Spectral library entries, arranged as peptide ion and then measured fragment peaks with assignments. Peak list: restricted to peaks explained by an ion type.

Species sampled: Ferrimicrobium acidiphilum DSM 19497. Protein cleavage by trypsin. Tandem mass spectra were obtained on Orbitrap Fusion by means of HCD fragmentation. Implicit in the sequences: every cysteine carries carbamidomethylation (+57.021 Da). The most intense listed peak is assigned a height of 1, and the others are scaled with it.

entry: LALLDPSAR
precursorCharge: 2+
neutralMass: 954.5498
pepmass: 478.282
data:
- [157.13, 0.24, "a2"]
- [175.12, 0.06, "y1"]
- [185.13, 0.33, "b2"]
- [199.18, 0.14, "internal LL-CO"]
- [227.17, 0.06, "internal LL"]
- [298.21, 0.10, "b3"]
- [342.20, 0.05, "internal LLD"]
- [413.22, 0.03, "y4-NH3"]
- [430.24, 1.00, "y4"]
- [545.27, 0.35, "y5"]
- [658.35, 0.34, "y6"]
- [771.43, 0.37, "y7"]
- [842.47, 0.17, "y8"]
Estimated confidence: 99%

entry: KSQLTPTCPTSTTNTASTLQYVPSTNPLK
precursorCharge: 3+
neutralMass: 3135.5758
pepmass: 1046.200
data:
- [357.25, 0.06, "y3"]
- [457.28, 0.05, "b4"]
- [540.32, 0.07, "b5-H2O"]
- [558.33, 0.23, "b5"]
- [756.43, 1.00, "b7"]
- [800.89, 0.06, "b15-H2O 2+"]
- [809.89, 0.07, "b15 2+"]
- [836.41, 0.07, "b16-H2O 2+"]
- [836.91, 0.08, "b16-NH3 2+"]
- [845.41, 0.07, "b16 2+"]
- [855.49, 0.33, "y8"]
- [916.46, 0.15, "b8"]
- [930.44, 0.06, "b18-H2O 2+"]
- [930.95, 0.09, "b18-NH3 2+"]
- [986.99, 0.06, "b19-H2O 2+"]
- [987.49, 0.10, "b19-NH3 2+"]
- [995.99, 0.04, "b19 2+"]
- [1018.56, 0.40, "y9"]
- [1051.51, 0.06, "b20-NH3 2+"]
- [1060.02, 0.05, "b20 2+"]
- [1060.52, 0.07, "b20 2+ iso1"]
- [1129.59, 0.11, "y10-NH3"]
- [1133.05, 0.07, "b21-NH3 2+"]
- [1141.55, 0.10, "b21 2+"]
- [1146.61, 0.36, "y10"]
- [1191.09, 0.04, "b22 2+"]
- [1191.59, 0.08, "b22 2+ iso1"]
- [1259.70, 0.16, "y11"]
- [1360.74, 0.09, "y12"]
- [1403.68, 0.05, "b13"]
- [1447.77, 0.17, "y13"]
- [1689.81, 0.06, "b16"]
Estimated confidence: 99%

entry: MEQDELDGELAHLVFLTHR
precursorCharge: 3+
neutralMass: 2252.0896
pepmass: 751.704
data:
- [233.10, 0.26, "a2"]
- [261.09, 0.23, "b2"]
- [389.15, 0.14, "b3"]
- [413.22, 0.11, "y3"]
- [665.02, 0.11, "y17 3+"]
- [673.38, 0.20, "y5"]
- [696.89, 0.33, "y12 2+"]
- [697.39, 0.48, "y12 2+ iso1"]
- [754.41, 0.56, "y13 2+"]
- [772.45, 0.23, "y6"]
- [810.95, 0.41, "y14 2+"]
- [866.46, 0.12, "y15-H2O 2+"]
- [875.47, 0.28, "y15 2+"]
- [875.98, 0.40, "y15 2+ iso1"]
- [885.53, 0.17, "y7"]
- [932.99, 0.59, "y16 2+"]
- [933.48, 1.00, "y16 2+ iso1"]
- [988.50, 0.33, "y17-NH3 2+"]
- [989.00, 0.55, "y17-NH3 2+ iso1"]
- [997.01, 0.49, "y17 2+"]
- [997.51, 0.86, "y17 2+ iso1"]
- [1022.59, 0.20, "y8"]
- [1053.03, 0.15, "y18-NH3 2+"]
- [1061.53, 0.15, "y18 2+"]
Estimated confidence: 99%

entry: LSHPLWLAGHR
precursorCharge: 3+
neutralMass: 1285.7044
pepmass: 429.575
data:
- [156.59, 0.04, "y2 2+"]
- [159.09, 0.19, "W immonium"]
- [175.12, 0.18, "y1"]
- [183.15, 0.07, "internal PL-CO"]
- [185.10, 0.07, "y3 2+"]
- [211.15, 0.05, "internal PL"]
- [220.62, 0.08, "y4 2+"]
- [225.10, 0.07, "internal SH"]
- [235.12, 0.05, "internal HP"]
- [312.18, 0.05, "y2"]
- [320.17, 0.09, "b3-H2O"]
- [338.18, 0.17, "b3"]
- [361.69, 0.03, "y6-NH3 2+"]
- [367.70, 0.07, "b6 2+"]
- [369.20, 0.42, "y3"]
- [397.22, 0.04, "internal PLW"]
- [423.21, 0.05, "y4-NH3"]
- [440.24, 1.00, "y4"]
- [475.27, 0.07, "y8 2+"]
- [520.33, 0.04, "a5"]
- [534.28, 0.03, "internal HPLW"]
- [548.32, 0.21, "b5"]
- [553.32, 0.33, "y5"]
- [706.40, 0.13, "a6"]
- [716.39, 0.03, "b6-H2O"]
- [734.40, 0.26, "b6"]
- [739.40, 0.16, "y6"]
- [847.48, 0.06, "b7"]
- [852.48, 0.04, "y7"]
- [949.53, 0.13, "y8"]
Estimated confidence: 99%